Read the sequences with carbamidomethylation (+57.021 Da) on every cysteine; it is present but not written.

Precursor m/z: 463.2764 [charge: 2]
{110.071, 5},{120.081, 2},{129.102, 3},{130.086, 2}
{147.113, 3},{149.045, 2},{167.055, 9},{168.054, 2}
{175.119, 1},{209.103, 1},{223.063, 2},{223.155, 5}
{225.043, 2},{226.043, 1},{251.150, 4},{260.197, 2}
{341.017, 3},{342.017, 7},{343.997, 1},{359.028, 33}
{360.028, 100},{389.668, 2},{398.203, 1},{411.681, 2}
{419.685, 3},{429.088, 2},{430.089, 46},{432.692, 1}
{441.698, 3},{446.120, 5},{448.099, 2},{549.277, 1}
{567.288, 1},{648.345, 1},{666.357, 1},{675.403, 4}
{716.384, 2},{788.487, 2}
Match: HITQSVLK (90%)
Mods: none
Calculated monoisotopic mass: 924.5393 Da
Mass error: -1.1 ppm
Explained intensity: 13%
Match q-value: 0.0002
Protein match: p-loop containing nucleoside triphosphate hydrolase protein (A0A0F7SNQ3)
Residues whose order the peaks leave open: T3-S5
Peaks accounted for:
y1: 147.113
y2: 260.197
y6: 675.403
y7: 788.487
b2: 251.150
b5: 567.288
b6: 666.357
y1-H2O: 129.102
y1-NH3: 130.086
b5-H2O: 549.277
b6-H2O: 648.345
a2: 223.155
imm H: 110.071

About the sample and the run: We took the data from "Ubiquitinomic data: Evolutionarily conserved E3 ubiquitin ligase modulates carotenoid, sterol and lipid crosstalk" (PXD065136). Species: Phaffia rhodozyma. Experimental condition: strain: CBS 6938; genotype: wild type; material: cells; time: 12 h culture; extract: K-ε-GG ubiquitin remnant peptide enrichment. Proteins were cut into peptides with trypsin. The spectra come from Q Exactive HF-X, and fragmentation was by HCD.